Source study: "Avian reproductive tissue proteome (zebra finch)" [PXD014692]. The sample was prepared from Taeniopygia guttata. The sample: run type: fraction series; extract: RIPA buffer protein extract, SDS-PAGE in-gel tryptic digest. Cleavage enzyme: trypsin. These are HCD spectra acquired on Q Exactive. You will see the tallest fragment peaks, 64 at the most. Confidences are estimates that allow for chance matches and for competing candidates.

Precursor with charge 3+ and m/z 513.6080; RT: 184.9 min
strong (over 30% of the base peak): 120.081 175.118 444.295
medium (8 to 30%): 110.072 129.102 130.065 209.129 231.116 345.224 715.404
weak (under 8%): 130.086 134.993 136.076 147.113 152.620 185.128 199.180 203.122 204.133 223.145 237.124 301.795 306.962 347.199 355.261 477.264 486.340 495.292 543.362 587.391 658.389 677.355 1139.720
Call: MVMTLTFGDVVAVR
Est. probability: 0.99
Modifications: none | Elemental formula: C68H115N17O19S2 | Theoretical neutral mass: 1537.7997 Da | Bonds covered: 7 of 13 | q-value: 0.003 | Protein's organism: Taeniopygia guttata | Residues the ladder does not order: M1-V2, M3-F7, A12-V13
Matched peaks: 120.081 (Imm-F), 444.295 (y4), 175.118 (y1), 345.224 (y3), 715.404 (y7), 231.116 (b2), 203.122 (a2), 543.362 (y5), 658.389 (y6)